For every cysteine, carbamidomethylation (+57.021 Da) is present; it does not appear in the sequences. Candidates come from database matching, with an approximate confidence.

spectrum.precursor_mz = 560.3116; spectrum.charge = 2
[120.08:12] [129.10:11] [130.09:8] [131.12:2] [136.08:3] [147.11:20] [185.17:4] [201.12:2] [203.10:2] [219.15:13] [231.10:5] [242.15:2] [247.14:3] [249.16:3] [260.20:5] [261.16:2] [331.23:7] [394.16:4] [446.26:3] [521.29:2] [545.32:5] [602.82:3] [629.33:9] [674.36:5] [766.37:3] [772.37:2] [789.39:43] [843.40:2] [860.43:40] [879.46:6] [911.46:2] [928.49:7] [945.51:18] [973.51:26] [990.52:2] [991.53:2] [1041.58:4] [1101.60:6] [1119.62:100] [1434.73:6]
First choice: RQFLEDALK
Estimated confidence: 99%
Mods: none; Formula: C50H82N14O15; Monoisotopic mass: 1118.6084 Da; Precursor error: +0.2 ppm; Explained intensity: 76%; Bond coverage: 5 of 8; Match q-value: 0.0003; Protein: Hsp70-binding protein 1 (LOC113495605, A0A7E5VPK9); Residues: 70-78; Taxon: Trichoplusia ni; Observed mass: 1118.609 Da
Fragment annotation:
120.08	F immonium
129.10	y1-H2O
130.09	y1-NH3
147.11	y1
260.20	y2
331.23	y3
446.26	y4
545.32	b4
674.36	b5
772.37	b6-NH3
789.39	b6
843.40	b7-NH3
860.43	b7
945.51	y8-H2O
973.51	b8
1119.62	parent

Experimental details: The study's record names Spodoptera frugiperda and Trichoplusia ni. Recorded for this sample: strain: High Five; material: cells; extract: tryptic peptides, high pH reversed-phase prefractionated; method: MaxQuant Andromeda peak list, HCD FTMS. Protein cleavage by trypsin. Fragments with a clear isotope pattern were recalculated as singly charged ions.